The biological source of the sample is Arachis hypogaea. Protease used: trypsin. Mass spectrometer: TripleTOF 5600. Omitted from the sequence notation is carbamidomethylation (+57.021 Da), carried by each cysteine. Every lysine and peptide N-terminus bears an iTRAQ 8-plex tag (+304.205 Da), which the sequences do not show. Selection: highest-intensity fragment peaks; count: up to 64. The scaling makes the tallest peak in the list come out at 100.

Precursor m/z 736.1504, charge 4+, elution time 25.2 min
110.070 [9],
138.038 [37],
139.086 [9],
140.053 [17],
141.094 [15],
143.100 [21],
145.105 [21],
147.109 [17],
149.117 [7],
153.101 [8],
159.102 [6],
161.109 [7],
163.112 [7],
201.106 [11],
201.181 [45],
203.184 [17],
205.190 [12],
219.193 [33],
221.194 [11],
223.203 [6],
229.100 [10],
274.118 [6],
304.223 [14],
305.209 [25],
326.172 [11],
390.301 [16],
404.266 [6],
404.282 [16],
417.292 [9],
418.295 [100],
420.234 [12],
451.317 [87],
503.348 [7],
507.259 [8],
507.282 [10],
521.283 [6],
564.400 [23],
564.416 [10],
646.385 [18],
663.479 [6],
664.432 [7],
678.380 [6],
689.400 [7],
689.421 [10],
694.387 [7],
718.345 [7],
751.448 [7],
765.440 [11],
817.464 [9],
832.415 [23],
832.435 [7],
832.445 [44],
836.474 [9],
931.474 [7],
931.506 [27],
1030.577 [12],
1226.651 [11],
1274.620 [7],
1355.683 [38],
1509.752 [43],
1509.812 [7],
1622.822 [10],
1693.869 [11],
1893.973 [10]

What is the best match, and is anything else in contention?
VVADAGHSANEPGIAAELVAANEK [firm, 99%]

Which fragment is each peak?
immonium H = 110.070, b1 = 404.282, y1 = 451.317, b2 = 503.348, b8²⁺ = 521.283, b4 = 689.421, y4 = 765.440, b6 = 817.464, y5 = 836.474, b10 = 1226.651, b11 = 1355.683, b13 = 1509.752, b14 = 1622.822, b15 = 1693.869, b17 = 1893.973

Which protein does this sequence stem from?
Proline iminopeptidase (Ahy_B10g100816, A0A444WXU4), residues 373 to 396.

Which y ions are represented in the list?
y1, y4 and y5.

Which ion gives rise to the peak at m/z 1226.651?
The signal at m/z 1226.651 corresponds to b10, namely the first 10 residues (VVADAGHSAN), charge 1+.